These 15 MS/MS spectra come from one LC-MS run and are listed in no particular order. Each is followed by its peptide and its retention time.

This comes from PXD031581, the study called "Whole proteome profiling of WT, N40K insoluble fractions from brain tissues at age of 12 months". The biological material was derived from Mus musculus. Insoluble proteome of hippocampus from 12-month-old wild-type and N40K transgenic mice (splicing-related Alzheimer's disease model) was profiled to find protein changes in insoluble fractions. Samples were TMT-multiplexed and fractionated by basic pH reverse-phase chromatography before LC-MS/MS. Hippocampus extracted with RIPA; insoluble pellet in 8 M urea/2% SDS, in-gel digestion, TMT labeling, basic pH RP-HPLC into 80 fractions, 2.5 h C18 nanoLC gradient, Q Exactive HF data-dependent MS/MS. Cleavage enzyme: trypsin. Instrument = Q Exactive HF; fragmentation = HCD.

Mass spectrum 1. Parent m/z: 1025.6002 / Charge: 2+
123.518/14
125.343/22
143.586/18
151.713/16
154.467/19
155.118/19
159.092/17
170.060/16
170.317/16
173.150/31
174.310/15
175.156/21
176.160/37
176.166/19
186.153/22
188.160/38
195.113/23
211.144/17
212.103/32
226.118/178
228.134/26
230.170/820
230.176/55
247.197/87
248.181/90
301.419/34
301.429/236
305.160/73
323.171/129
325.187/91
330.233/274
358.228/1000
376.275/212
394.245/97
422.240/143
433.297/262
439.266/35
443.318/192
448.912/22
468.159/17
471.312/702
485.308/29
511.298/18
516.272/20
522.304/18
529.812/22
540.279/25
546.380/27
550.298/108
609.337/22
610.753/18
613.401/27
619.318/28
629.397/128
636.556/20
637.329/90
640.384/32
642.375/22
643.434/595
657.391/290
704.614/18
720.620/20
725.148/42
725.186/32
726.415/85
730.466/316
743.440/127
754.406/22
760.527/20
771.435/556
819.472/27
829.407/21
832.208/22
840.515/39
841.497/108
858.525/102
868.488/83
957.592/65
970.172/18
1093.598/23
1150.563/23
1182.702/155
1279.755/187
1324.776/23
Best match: [TMT6plex]-QLWNPPQVQSPLGK[TMT6plex] [firm, 99%]
Explained peaks: 376.275 y1, 433.297 y2, 546.380 y3, 643.434 y4, 730.466 y5, 858.525 y6, 957.592 y7, 1182.702 y9, 1279.755 y10, 640.384 y10++, 358.228 b1, 471.312 b2, 657.391 b3, 771.435 b4, 868.488 b5, 1093.598 b7, 840.515 y6-H2O, 841.497 y6-NH3, 754.406 b4-NH3, 330.233 a1, 443.318 a2, 629.397 a3, 743.440 a4, 195.113 int(PP), 211.144 int(PL), 212.103 int(NP), 226.118 int(PQ), 228.134 int(QV), 323.171 int(PPQ), 325.187 int(PQV), 422.240 int(PPQV), 540.279 int(PQVQS), 550.298 int(PPQVQ), 637.329 int(PPQVQS), 159.092 immonium W, 230.170 whole tag
RT (min): 86.8

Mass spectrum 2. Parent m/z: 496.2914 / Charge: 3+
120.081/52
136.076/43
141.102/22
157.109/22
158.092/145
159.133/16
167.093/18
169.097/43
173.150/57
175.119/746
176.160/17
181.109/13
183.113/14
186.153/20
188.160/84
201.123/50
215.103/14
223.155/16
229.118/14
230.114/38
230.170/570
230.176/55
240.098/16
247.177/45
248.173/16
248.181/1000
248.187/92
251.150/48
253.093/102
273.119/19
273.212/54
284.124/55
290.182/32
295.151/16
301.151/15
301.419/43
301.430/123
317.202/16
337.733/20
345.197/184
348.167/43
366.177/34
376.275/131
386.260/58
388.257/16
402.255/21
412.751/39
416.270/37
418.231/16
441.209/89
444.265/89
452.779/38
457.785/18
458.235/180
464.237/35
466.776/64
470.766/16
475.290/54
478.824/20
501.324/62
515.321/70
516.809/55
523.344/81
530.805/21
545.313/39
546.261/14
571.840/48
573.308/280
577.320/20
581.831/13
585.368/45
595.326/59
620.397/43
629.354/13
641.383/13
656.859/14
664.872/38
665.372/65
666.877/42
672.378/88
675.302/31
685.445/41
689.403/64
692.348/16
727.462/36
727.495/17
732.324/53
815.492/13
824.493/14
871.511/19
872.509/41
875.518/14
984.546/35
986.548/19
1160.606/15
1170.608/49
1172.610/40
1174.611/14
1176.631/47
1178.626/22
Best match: [TMT6plex]-DVEVK[TMT6plex]PADR [firm, 99%]
Explained peaks: 175.119 y1, 458.235 y4, 815.492 y5, 457.785 y6++, 571.840 y8++, 345.197 b1, 444.265 b2, 573.308 b3, 672.378 b4, 515.321 b5++, 157.109 y1-H2O, 158.092 y1-NH3, 273.119 y2-NH3, 441.209 y4-NH3, 317.202 a1, 416.270 a2, 545.313 a3, 284.124 int(PAD), 641.383 int(K[TMT6plex]PAD), 685.445 int(VEVK[TMT6plex]), 230.170 whole tag
RT (min): 26.6

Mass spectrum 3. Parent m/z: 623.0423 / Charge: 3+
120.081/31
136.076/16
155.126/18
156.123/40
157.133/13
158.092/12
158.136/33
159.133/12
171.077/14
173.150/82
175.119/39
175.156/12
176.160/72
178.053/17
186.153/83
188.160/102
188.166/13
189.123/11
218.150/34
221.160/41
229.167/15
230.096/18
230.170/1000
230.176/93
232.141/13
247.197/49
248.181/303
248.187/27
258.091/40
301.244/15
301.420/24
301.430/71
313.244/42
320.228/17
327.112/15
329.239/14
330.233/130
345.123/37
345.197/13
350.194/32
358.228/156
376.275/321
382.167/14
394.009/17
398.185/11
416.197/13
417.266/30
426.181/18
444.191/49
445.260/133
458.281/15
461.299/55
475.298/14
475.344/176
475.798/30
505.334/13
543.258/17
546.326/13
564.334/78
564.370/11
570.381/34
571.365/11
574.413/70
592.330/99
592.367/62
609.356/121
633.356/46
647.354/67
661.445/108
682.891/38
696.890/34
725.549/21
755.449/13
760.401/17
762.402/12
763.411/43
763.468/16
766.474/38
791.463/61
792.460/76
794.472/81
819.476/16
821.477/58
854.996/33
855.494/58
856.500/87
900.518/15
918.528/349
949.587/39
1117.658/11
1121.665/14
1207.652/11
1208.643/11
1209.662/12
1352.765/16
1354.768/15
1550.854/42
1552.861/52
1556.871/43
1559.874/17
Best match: [TMT6plex]-QSFK[TMT6plex]PC[Carbamidomethyl]SVVK[TMT6plex] [firm, 99%]
Explained peaks: 376.275 y1, 475.344 y2, 574.413 y3, 661.445 y4, 821.477 y5, 918.528 y6, 755.449 y9++, 358.228 b1, 445.260 b2, 592.330 b3, 949.587 b4, 475.298 b4++, 647.354 b7++, 696.890 b8++, 900.518 y6-H2O, 330.233 a1, 417.266 a2, 564.334 a3, 327.112 int(PC[Carbamidomethyl]S-H2O), 345.123 int(PC[Carbamidomethyl]S), 444.191 int(PC[Carbamidomethyl]SV), 543.258 int(PC[Carbamidomethyl]SVV), 592.367 int(SFK[TMT6plex]), 120.081 immonium F, 230.170 whole tag
RT (min): 44.2

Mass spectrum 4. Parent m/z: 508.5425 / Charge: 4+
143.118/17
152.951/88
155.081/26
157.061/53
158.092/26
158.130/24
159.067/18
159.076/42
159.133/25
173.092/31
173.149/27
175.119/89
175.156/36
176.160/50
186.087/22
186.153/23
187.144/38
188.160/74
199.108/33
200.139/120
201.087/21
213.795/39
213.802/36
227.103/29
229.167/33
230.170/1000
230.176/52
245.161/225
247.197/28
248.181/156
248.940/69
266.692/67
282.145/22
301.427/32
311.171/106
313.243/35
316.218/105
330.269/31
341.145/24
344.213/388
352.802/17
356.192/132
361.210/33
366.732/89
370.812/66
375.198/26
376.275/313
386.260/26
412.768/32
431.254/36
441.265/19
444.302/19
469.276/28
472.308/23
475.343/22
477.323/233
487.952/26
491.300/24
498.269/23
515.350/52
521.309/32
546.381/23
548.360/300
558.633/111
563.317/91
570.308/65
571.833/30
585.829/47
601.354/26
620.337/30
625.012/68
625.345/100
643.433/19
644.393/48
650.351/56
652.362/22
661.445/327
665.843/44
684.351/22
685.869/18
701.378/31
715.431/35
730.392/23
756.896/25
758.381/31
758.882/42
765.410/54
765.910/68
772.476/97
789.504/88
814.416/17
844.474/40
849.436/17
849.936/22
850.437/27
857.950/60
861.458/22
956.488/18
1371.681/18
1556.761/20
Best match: [TMT6plex]-NPENK[TMT6plex]EEAERK[TMT6plex] [firm, 99%]
Explained peaks: 376.275 y1, 266.692 y2++, 366.732 y4++, 431.254 y5++, 487.952 y8+++, 844.474 y10++, 563.317 y10+++, 344.213 b1, 441.265 b2, 570.308 b3, 684.351 b4, 521.309 b5++, 585.829 b6++, 650.351 b7++, 685.869 b8++, 515.350 y2-NH3, 644.393 y3-NH3, 715.431 y4-NH3, 316.218 a1, 341.145 int(PEN), 601.354 int(ENK[TMT6plex]), 730.392 int(ENK[TMT6plex]E), 956.488 int(PENK[TMT6plex]EE), 230.170 whole tag
RT (min): 20.6

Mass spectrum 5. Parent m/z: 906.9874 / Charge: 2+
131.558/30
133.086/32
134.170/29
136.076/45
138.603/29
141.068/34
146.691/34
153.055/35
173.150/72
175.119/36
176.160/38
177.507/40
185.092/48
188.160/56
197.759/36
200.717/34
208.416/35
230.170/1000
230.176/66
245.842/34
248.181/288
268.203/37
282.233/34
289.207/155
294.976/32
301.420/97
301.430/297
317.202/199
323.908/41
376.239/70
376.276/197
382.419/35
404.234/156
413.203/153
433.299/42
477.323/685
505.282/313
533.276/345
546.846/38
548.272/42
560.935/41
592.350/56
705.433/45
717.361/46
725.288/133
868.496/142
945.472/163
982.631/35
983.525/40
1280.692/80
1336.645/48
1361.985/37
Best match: [TMT6plex]-SSEPSIDYLDTK[TMT6plex] [firm, 99%]
Explained peaks: 376.276 y1, 477.323 y2, 592.350 y3, 705.433 y4, 868.496 y5, 983.525 y6, 1280.692 y9, 317.202 b1, 404.234 b2, 533.276 b3, 717.361 b5, 945.472 b7, 1336.645 b10, 289.207 a1, 376.239 a2, 505.282 a3, 185.092 int(PS), 413.203 int(PSID), 136.076 immonium Y, 230.170 whole tag
RT (min): 59.3

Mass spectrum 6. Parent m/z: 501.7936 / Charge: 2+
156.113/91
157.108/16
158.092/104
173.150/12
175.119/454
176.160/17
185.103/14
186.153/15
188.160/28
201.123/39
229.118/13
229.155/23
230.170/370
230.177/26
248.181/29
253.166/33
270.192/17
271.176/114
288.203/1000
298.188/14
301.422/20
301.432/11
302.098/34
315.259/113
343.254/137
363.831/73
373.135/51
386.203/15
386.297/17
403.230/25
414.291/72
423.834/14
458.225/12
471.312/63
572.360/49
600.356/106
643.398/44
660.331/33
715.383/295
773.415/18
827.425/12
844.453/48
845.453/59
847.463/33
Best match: [TMT6plex]-LAGEDIR [good, 95%]
Explained peaks: 175.119 y1, 288.203 y2, 403.230 y3, 660.331 y6, 343.254 b1, 414.291 b2, 471.312 b3, 600.356 b4, 715.383 b5, 157.108 y1-H2O, 158.092 y1-NH3, 270.192 y2-H2O, 271.176 y2-NH3, 386.203 y3-NH3, 315.259 a1, 386.297 a2, 572.360 a4, 201.123 int(DI-CO), 229.118 int(DI), 302.098 int(GED), 373.135 int(AGED), 230.170 whole tag
RT (min): 28.5

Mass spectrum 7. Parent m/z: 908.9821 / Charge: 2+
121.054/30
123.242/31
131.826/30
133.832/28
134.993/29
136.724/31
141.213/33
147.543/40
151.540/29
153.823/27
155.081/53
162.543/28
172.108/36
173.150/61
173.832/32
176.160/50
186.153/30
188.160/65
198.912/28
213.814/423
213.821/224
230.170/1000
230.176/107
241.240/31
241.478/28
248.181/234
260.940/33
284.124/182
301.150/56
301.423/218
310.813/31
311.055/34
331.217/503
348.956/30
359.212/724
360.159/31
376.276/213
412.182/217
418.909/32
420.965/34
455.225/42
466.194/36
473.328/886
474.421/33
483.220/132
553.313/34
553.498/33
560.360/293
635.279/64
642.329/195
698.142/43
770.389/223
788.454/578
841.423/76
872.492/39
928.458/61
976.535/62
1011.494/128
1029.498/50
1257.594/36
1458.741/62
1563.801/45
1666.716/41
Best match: [TMT6plex]-EPGEQASTPMSPK[TMT6plex] [firm, 99%]
Explained peaks: 376.276 y1, 473.328 y2, 560.360 y3, 788.454 y5, 976.535 y7, 1458.741 y12, 359.212 b1, 642.329 b4, 770.389 b5, 841.423 b6, 928.458 b7, 1029.498 b8, 1257.594 b10, 1011.494 b8-H2O, 331.217 a1, 155.081 int(PG), 284.124 int(PGE), 412.182 int(PGEQ), 483.220 int(PGEQA), 230.170 whole tag
RT (min): 32.2

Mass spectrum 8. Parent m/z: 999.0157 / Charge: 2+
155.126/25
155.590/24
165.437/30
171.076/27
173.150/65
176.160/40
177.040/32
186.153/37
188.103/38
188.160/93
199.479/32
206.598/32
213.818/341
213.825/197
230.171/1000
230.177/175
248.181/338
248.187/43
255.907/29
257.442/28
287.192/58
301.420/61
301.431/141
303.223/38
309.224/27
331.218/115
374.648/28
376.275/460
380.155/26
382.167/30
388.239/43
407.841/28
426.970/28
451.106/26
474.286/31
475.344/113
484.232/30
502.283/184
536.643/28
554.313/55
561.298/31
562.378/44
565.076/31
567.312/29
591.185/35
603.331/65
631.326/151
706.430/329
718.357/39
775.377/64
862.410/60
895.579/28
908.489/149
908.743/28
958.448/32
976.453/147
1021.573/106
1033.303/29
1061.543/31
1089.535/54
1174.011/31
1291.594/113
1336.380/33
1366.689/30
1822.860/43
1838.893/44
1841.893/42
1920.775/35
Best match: [TMT6plex]-TGNESGSNLSDSGSVK[TMT6plex] [firm, 99%]
Explained peaks: 376.275 y1, 475.344 y2, 562.378 y3, 706.430 y5, 908.489 y7, 1021.573 y8, 1366.689 y12, 331.218 b1, 388.239 b2, 502.283 b3, 631.326 b4, 718.357 b5, 775.377 b6, 862.410 b7, 976.453 b8, 1089.535 b9, 1291.594 b11, 958.448 b8-H2O, 303.223 a1, 474.286 a3, 603.331 a4, 1061.543 a9, 230.171 whole tag
RT (min): 27.0

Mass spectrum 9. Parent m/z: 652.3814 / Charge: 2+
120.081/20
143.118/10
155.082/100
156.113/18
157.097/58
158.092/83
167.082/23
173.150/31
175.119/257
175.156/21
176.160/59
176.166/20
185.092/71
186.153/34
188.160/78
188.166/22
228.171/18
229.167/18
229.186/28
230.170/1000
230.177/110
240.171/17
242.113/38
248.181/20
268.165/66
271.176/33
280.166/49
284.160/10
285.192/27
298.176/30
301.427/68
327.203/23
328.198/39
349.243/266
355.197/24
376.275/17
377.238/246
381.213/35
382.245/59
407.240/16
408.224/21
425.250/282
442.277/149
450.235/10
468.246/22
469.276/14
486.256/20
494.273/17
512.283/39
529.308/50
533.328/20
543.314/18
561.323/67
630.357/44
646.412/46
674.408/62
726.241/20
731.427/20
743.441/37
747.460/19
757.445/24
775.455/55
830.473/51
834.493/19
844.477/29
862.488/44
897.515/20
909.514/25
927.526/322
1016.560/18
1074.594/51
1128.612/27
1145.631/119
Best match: [TMT6plex]-FPSLTSPGLR [firm, 99%]
Explained peaks: 175.119 y1, 442.277 y4, 529.308 y5, 630.357 y6, 743.441 y7, 830.473 y8, 927.526 y9, 377.238 b1, 561.323 b3, 674.408 b4, 775.455 b5, 862.488 b6, 1016.560 b8, 158.092 y1-NH3, 271.176 y2-NH3, 328.198 y3-NH3, 425.250 y4-NH3, 512.283 y5-NH3, 909.514 y9-H2O, 543.314 b3-H2O, 757.445 b5-H2O, 844.477 b6-H2O, 349.243 a1, 533.328 a3, 646.412 a4, 747.460 a5, 834.493 a6, 155.082 int(PG), 157.097 int(PS-CO), 167.082 int(PS-H2O), 185.092 int(PS), 242.113 int(SPG), 268.165 int(PGL), 280.166 int(PSL-H2O), 298.176 int(PSL), 355.197 int(SPGL), 486.256 int(PSLTS), 120.081 immonium F, 230.170 whole tag
RT (min): 69.6

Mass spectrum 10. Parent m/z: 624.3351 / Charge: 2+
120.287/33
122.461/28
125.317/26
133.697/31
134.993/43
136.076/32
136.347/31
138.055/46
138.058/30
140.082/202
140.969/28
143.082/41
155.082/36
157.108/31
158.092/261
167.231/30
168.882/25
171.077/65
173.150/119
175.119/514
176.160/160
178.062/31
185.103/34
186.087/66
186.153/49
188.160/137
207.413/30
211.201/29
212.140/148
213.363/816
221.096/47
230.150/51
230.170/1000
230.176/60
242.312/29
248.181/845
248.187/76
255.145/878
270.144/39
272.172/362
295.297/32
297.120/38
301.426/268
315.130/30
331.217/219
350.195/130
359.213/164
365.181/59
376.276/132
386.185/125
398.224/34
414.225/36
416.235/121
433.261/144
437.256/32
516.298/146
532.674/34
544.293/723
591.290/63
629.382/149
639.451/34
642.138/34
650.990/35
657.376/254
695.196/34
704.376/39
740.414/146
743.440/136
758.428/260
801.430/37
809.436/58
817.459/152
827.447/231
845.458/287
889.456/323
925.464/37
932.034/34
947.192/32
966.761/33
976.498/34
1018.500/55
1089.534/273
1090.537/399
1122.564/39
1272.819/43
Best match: [TMT6plex]-EGQLTSMPR [firm, 99%]
Explained peaks: 175.119 y1, 272.172 y2, 591.290 y5, 704.376 y6, 889.456 y8, 359.213 b1, 416.235 b2, 544.293 b3, 657.376 b4, 758.428 b5, 845.458 b6, 976.498 b7, 157.108 y1-H2O, 158.092 y1-NH3, 255.145 y2-NH3, 386.185 y3-NH3, 398.224 b2-H2O, 740.414 b5-H2O, 827.447 b6-H2O, 331.217 a1, 516.298 a3, 629.382 a4, 817.459 a6, 186.087 int(GQ), 230.170 whole tag
RT (min): 30.2

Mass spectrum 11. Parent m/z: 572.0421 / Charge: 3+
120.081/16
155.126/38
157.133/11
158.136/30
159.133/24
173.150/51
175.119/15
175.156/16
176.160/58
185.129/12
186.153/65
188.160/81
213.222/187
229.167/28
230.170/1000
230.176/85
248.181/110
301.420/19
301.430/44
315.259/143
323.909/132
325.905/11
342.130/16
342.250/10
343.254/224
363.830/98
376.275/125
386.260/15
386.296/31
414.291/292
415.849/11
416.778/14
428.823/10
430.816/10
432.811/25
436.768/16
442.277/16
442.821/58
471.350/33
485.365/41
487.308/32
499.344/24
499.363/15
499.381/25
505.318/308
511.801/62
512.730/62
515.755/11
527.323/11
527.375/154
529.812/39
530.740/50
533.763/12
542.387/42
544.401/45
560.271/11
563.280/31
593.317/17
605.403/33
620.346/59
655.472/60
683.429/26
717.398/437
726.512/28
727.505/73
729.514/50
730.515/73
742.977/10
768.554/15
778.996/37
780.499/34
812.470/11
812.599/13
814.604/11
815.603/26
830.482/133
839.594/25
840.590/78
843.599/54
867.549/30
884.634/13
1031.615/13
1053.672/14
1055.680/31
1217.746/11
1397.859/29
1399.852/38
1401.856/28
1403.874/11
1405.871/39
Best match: [TMT6plex]-LAIK[TMT6plex]LPDEK[TMT6plex] [firm, 99%]
Explained peaks: 376.275 y1, 505.318 y2, 620.346 y3, 717.398 y4, 830.482 y5, 343.254 b1, 414.291 b2, 527.375 b3, 884.634 b4, 442.821 b4++, 499.363 b5++, 605.403 b7++, 487.308 y2-H2O, 812.470 y5-H2O, 315.259 a1, 386.296 a2, 499.381 a3, 342.130 int(PDE), 542.387 int(AIK[TMT6plex]), 655.472 int(AIK[TMT6plex]L), 683.429 int(K[TMT6plex]LPD), 230.170 whole tag
RT (min): 74.0

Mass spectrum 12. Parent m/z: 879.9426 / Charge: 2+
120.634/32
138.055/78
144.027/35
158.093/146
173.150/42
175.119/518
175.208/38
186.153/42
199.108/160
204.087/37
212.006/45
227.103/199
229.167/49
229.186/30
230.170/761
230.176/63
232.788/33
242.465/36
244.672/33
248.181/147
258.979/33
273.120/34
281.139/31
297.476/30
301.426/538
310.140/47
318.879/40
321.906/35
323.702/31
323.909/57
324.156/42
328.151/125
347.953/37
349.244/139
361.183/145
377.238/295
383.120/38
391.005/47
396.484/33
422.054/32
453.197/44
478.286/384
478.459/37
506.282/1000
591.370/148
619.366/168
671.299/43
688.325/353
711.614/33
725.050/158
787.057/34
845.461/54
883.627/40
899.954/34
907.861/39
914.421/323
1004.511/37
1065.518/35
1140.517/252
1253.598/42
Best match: [TMT6plex]-FEIPEPEPTEADR [firm, 99%]
Explained peaks: 175.119 y1, 361.183 y3, 688.325 y6, 914.421 y8, 1140.517 y10, 1253.598 y11, 377.238 b1, 506.282 b2, 619.366 b3, 845.461 b5, 158.093 y1-NH3, 273.120 y2-NH3, 671.299 y6-NH3, 349.244 a1, 478.286 a2, 591.370 a3, 199.108 int(PT), 227.103 int(PE), 310.140 int(EPT-H2O), 324.156 int(PEP), 328.151 int(EPT), 453.197 int(PEPE), 230.170 whole tag
RT (min): 65.4

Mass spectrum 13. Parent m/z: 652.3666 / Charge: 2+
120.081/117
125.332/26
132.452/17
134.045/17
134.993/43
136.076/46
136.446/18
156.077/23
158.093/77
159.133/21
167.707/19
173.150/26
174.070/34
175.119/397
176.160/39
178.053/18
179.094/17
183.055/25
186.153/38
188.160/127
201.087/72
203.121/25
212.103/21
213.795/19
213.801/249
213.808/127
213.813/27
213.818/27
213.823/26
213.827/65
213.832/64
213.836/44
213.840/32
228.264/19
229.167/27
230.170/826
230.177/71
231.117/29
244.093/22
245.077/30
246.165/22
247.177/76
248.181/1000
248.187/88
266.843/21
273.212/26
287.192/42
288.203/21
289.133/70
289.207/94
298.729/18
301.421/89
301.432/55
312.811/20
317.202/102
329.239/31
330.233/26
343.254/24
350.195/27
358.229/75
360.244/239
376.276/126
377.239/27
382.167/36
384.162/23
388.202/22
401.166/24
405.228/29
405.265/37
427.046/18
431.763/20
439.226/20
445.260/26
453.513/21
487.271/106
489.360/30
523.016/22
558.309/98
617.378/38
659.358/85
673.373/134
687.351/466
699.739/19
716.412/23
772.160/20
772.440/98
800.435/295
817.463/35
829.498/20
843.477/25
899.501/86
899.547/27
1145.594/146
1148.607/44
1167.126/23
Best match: [TMT6plex]-GAEAELVVMR [firm, 99%]
Explained peaks: 175.119 y1, 405.228 y3, 617.378 y5, 817.463 y7, 287.192 b1, 358.229 b2, 487.271 b3, 558.309 b4, 687.351 b5, 800.435 b6, 899.501 b7, 158.093 y1-NH3, 289.133 y2-NH3, 388.202 y3-NH3, 330.233 a2, 659.358 a5, 772.440 a6, 401.166 int(AEAE), 230.170 whole tag
RT (min): 49.6

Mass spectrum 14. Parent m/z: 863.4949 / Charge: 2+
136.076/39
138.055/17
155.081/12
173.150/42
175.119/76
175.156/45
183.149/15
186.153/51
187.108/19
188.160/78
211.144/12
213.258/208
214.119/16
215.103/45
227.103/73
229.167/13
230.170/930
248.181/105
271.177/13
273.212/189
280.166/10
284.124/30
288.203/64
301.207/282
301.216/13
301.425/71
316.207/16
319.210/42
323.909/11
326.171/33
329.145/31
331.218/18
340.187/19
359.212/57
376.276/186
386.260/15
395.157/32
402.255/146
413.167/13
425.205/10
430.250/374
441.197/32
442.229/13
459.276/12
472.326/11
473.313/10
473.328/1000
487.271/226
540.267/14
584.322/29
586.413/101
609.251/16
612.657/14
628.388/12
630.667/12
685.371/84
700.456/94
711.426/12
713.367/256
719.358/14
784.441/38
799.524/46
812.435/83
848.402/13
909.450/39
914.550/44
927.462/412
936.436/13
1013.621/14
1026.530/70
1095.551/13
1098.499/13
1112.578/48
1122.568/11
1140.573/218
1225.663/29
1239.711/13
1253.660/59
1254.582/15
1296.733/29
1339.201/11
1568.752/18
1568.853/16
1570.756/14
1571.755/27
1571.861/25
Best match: [TMT6plex]-AEGPEVDVNLPK[TMT6plex] [firm, 99%]
Explained peaks: 376.276 y1, 473.328 y2, 586.413 y3, 700.456 y4, 799.524 y5, 914.550 y6, 1013.621 y7, 1239.711 y9, 1296.733 y10, 301.207 b1, 430.250 b2, 487.271 b3, 584.322 b4, 713.367 b5, 812.435 b6, 927.462 b7, 1026.530 b8, 1140.573 b9, 1253.660 b10, 909.450 b7-H2O, 1122.568 b9-H2O, 273.212 a1, 402.255 a2, 459.276 a3, 685.371 a5, 784.441 a6, 1112.578 a9, 1225.663 a10, 155.081 int(GP), 183.149 int(LP-CO), 187.108 int(VD-CO), 211.144 int(LP), 214.119 int(VN), 215.103 int(VD), 227.103 int(PE), 284.124 int(EGP), 326.171 int(PEV), 329.145 int(DVN), 413.167 int(EGPE), 441.197 int(PEVD), 442.229 int(DVNL), 540.267 int(PEVDV), 230.170 whole tag
RT (min): 63.5

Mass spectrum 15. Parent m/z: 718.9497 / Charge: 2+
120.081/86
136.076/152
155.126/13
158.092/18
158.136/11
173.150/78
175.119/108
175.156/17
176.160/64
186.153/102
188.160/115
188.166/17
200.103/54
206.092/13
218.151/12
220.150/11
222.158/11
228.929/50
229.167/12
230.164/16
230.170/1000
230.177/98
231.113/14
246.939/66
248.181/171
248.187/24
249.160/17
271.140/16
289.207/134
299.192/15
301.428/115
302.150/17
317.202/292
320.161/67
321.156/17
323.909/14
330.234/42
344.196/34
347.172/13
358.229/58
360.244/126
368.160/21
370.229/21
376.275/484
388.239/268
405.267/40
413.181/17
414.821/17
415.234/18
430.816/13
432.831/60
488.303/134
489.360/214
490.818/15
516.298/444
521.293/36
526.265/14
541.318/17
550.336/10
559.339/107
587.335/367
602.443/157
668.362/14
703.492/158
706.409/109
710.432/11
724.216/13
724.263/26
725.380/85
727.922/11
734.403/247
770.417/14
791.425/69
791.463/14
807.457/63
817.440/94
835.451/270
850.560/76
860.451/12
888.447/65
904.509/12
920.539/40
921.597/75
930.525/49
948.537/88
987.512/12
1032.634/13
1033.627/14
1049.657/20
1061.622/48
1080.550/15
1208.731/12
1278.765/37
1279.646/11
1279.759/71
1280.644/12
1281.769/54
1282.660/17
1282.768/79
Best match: [TMT6plex]-SAQAFTLLK[TMT6plex] [firm, 99%]
Explained peaks: 376.275 y1, 489.360 y2, 602.443 y3, 703.492 y4, 850.560 y5, 921.597 y6, 1049.657 y7, 317.202 b1, 388.239 b2, 516.298 b3, 587.335 b4, 734.403 b5, 835.451 b6, 948.537 b7, 1061.622 b8, 1032.634 y7-NH3, 370.229 b2-H2O, 817.440 b6-H2O, 930.525 b7-H2O, 289.207 a1, 360.244 a2, 488.303 a3, 559.339 a4, 706.409 a5, 807.457 a6, 920.539 a7, 1033.627 a8, 710.432 prec-NH3++, 200.103 int(AQ), 271.140 int(AQA), 302.150 int(AFT-H2O), 320.161 int(AFT), 347.172 int(QAF), 120.081 immonium F, 230.170 whole tag
RT (min): 76.0